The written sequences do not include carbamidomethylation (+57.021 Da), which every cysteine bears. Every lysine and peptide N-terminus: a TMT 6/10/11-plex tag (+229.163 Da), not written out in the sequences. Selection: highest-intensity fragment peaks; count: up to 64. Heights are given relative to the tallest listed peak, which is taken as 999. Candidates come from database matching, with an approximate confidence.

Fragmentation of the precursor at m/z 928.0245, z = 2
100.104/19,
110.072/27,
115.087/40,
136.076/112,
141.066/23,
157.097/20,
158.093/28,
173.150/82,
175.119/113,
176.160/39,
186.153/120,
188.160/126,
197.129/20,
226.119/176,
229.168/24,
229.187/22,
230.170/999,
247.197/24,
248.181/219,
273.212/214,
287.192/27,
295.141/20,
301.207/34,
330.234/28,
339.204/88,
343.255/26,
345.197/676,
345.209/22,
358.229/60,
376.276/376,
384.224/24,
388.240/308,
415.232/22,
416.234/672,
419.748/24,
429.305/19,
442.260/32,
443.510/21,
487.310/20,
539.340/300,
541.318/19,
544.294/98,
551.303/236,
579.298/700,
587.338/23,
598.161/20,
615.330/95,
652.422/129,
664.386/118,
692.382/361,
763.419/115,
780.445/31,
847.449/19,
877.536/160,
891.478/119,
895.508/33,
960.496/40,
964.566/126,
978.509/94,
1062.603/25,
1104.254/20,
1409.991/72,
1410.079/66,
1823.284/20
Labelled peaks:
y1: 376.276
y2: 539.340
y3: 652.422
y5: 877.536
y6: 964.566
b1: 345.197
b2: 416.234
b3: 579.298
b4: 692.382
b5: 763.419
b6: 891.478
b7: 978.509
b7-H2O: 960.496
a2: 388.240
a3: 551.303
a4: 664.386
int. PQ: 226.119
int. PQL: 339.204
imm. Y: 136.076
whole tag: 230.170
Match: DAYLAQSPQLYK, probability 0.99
Modifications: only the fixed ones; Calculated mass: 1854.0293 Da; Error: +2.8 ppm; Explained intensity: 74%; Bond coverage: 10 of 11; Neutral mass: 1854.034 Da

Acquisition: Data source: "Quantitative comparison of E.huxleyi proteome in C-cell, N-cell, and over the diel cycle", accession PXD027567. Source species: Emiliania huxleyi. Digestion: trypsin. Tandem mass spectra were obtained on Q Exactive HF by means of HCD fragmentation.